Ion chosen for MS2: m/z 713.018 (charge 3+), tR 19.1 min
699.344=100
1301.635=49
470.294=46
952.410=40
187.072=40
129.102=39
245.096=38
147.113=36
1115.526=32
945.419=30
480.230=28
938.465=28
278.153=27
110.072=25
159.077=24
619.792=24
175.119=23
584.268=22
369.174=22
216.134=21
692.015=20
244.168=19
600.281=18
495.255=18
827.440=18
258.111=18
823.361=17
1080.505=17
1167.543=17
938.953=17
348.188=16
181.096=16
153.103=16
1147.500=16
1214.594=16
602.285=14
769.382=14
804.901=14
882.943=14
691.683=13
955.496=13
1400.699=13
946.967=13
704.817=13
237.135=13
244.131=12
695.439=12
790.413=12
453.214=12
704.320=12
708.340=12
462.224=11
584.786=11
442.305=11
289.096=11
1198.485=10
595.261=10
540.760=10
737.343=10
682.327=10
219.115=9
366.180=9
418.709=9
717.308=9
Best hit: PM[+15.9949]QGVAHVSVC[+57.0215]QKPYTYR 60% / P[+15.9949]MQGVAHVSVC[+57.0215]QKPYTYR 35%
Taxon: Bos taurus
Measured neutral mass: 2136.032 Da
Peaks accounted for for the leading candidate: [(699.344, "y5"), (1301.635, "y10"), (245.096, "b2"), (1115.526, "y8"), (938.465, "y7-NH3"), (110.072, "imm(H)"), (175.119, "y1"), (369.174, "b7^2"), (692.015, "precursor-CH4SO^3 13C"), (600.281, "b6"), (827.440, "y6"), (181.096, "b2-CH4SO"), (1214.594, "y9"), (769.382, "y12^2"), (804.901, "y13^2"), (882.943, "y15^2"), (691.683, "precursor-CH4SO^3"), (955.496, "y7"), (1400.699, "y11"), (946.967, "y16^2"), (453.214, "b9-H2O^2"), (462.224, "b9^2"), (737.343, "b7"), (682.327, "y5-NH3"), (418.709, "b8^2")]

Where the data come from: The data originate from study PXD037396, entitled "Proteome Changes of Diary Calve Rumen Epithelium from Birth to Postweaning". Species sampled: Bos taurus. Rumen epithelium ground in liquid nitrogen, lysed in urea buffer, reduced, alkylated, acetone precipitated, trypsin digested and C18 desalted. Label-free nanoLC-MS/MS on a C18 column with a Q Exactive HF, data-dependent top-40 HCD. Experimental condition: strain: Holstein; material: rumen epithelium. Cleaved with trypsin. Acquired on Q Exactive HF with HCD.